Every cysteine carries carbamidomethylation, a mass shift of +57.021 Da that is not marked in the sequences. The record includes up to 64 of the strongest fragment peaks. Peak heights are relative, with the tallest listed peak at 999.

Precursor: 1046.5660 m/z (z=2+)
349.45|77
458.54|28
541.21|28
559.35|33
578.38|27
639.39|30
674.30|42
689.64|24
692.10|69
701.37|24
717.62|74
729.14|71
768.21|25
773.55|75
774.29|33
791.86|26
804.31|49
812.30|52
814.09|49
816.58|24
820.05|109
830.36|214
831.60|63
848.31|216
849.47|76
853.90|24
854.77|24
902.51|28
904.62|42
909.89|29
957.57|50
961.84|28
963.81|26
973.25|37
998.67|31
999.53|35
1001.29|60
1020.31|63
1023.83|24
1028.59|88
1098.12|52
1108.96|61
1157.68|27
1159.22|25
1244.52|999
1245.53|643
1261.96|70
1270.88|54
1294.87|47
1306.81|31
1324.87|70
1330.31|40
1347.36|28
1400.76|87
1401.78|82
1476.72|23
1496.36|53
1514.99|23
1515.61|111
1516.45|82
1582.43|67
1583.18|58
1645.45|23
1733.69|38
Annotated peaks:
- y11, 1244.52
- y13 +GV, 1400.76
- y14 +D, 1515.61
- y16 +AF, 1733.69
- b7, 692.10
- b9 +GV, 848.31
- b6-H2O, 559.35
- b7-H2O, 674.30
- b9-H2O, 830.36
- a9, 820.05
- b9+i, 849.47
- y11+i, 1245.53
- y13+i, 1401.78
- y14+i, 1516.45
ID: SGLTAFDGVPVFQSDLLVVK
Conf.: 0.90
Other possibilities: n/a
PTMs: none
Calculated monoisotopic mass: 2091.1252 Da
Explained intensity: 57%
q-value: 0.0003
Protein: Protein TIC 22, chloroplastic (P0701E03.34, Q69YD5)
Protein positions: 196-215
Measured neutral mass: 2091.117 Da

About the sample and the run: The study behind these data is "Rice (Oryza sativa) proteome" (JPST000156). Sampled organism(s): Oryza sativa. Conditions of this sample: material: undifferentiated cultured cells; extract: tryptic digest; fraction: IEF fraction 1. Enzyme used for proteolysis: trypsin. Spectra from LTQ Orbitrap. Expect fragment mass errors of up to 0.5 m/z.